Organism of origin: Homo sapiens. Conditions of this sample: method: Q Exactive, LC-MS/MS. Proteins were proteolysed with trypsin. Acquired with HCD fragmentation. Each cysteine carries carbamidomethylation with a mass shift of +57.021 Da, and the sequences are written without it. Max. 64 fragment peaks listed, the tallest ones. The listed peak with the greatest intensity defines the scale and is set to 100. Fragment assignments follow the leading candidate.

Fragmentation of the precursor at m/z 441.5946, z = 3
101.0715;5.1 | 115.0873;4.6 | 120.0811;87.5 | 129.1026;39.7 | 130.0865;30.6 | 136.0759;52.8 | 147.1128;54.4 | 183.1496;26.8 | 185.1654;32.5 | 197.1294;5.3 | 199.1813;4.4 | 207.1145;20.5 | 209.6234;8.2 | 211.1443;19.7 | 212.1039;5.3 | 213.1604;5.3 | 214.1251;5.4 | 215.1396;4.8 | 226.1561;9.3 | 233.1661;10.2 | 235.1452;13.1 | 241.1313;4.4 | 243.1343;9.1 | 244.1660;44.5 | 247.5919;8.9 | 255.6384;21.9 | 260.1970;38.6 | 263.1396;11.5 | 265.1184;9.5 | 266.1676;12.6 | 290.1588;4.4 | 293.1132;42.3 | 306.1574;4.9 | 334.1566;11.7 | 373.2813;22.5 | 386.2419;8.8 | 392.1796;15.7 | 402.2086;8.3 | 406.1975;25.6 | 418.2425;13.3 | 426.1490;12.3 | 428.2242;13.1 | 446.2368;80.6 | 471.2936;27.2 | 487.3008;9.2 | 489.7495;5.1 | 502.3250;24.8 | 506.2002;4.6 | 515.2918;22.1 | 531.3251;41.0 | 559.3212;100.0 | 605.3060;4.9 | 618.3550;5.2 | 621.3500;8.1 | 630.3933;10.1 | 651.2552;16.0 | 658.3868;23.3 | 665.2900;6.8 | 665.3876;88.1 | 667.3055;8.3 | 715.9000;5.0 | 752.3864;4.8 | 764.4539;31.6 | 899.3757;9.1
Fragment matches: y1 +K 147.1128, y2 +L 260.1970, y3 +I 373.2813, y4 +E 502.3250, y5 +Y 665.3876, y6 +V 764.4539, b4 446.2368, b5 +I 559.3212, b6 +V 658.3868, y1-H2O 129.1026, y1-NH3 130.0865, b2-NH3 241.1313, b4-H2O 428.2242, a4 418.2425, a5 531.3251, a6 630.3933, int(IV-CO) 185.1654, int(TI-H2O) 197.1294, int(IV) 213.1604, int(TI) 215.1396, int(VY-CO) 235.1452, int(EI) 243.1343, int(VY) 263.1396, int(YE-CO) 265.1184, int(YE) 293.1132, int(VYE) 392.1796, int(YEI) 406.1975, Imm-Y 136.0759
Proposed sequence: TRSTIVYEILK
ID confidence: very high
Modifications: none; Formula: C60H103N15O18; Monoisotopic mass: 1321.7606 Da; Error: +1.1 ppm; Explained intensity: 64%; Bond coverage: 7 of 10; Protein: Anoctamin-1 (ANO1, Q5XXA6); Residues: 245-255; Measured neutral mass: 1321.762 Da; Order taken from the database: T1-T4